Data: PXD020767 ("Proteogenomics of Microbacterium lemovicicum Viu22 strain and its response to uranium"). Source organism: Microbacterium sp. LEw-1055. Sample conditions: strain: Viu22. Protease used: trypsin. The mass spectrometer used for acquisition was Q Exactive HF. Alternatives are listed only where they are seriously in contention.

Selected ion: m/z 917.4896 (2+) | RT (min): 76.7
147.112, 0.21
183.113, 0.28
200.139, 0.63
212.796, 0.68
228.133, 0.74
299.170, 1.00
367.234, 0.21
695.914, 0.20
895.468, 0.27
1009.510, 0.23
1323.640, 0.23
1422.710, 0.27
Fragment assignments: y_1 147.112 | a_2 200.139 | b_2 228.133 | b_3 299.170 | y_9 895.468 | y_10 1009.510 | y_14 1323.640 | y_15 1422.710
Best hit: QVAIVGASVNGATLDGSFK [probable, 90%]
PTMs: none | Matched intensity: 72% | Bond coverage: 7 of 18 | Stretches of unproven order: Q1-V2, G6-V9, G11-F18